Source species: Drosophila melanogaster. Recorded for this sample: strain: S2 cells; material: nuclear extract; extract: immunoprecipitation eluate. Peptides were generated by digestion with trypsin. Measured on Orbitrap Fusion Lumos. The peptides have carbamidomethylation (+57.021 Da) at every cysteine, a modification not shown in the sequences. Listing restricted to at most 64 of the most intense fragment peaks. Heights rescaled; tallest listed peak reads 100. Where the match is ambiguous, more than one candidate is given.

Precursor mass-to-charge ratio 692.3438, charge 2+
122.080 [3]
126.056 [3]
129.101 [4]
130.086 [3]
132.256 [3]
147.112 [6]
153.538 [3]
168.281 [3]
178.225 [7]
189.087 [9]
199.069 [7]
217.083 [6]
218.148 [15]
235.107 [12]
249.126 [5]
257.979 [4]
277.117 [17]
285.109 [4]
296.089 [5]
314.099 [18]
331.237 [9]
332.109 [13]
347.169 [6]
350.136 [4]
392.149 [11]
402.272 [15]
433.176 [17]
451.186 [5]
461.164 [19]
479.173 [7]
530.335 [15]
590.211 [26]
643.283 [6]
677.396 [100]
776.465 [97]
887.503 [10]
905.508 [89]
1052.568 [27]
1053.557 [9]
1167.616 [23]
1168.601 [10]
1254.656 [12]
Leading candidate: ESDFEVFQALAK (firm, 99%)
Mods: none; Formula: C63H94N14O21; Precursor mass error: +0.9 ppm; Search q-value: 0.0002; Taxon: Drosophila melanogaster; Residues the ladder does not order: none
Peak annotations: 677.40 y_6; 776.47 y_7; 905.51 y_8; 1052.57 y_9; 590.21 b_5-18; 1167.62 y_10; 461.16 b_4-18; 314.10 b_3-18; 277.12 int(FE); 402.27 y_4; 218.15 y_2; 530.34 y_5; 332.11 b_3; 1254.66 y_11; 887.50 y_8-18; 189.09 a_2; 331.24 y_3; 479.17 b_4; 199.07 b_2-18; 147.11 y_1; 217.08 b_2; 347.17 int(FQA); 451.19 a_4; 249.13 int(FE-28); 129.10 y_1-18; 350.14 int(SDF); 130.09 y_1-17